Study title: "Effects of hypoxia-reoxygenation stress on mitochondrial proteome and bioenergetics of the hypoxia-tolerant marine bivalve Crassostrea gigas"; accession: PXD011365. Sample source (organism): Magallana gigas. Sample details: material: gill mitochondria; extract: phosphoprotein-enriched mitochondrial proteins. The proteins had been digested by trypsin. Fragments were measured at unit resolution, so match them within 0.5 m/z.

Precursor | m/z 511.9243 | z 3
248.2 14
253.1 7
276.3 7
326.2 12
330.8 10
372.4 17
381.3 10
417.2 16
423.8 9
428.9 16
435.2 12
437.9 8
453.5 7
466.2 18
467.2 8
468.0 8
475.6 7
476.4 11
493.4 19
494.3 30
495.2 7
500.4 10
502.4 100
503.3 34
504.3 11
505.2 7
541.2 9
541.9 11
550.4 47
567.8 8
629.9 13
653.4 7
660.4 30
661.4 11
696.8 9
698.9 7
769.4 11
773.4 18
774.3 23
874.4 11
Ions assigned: y10++ = 550.4, y6 or b5 = 660.4, b8++ = 466.2, y7 = 773.4, b6-H2O++ = 372.4, b3-H2O = 417.2, b7-H2O++ or y8-H2O++ = 428.9, b11++ = 629.9, b3 = 435.2, b7 or y8 = 874.4, y6++ or b5++ = 330.8, b6++ = 381.3, y8++ or b7++ = 437.9, y2 = 276.3, y12++ = 698.9
First choice: HC[Carbamidomethyl]HPQTIGVVETR [firm]
Precursor mass error: -0.5 ppm | Share of listed intensity explained: 38% | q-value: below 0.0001 | Neutral mass: 1532.751 Da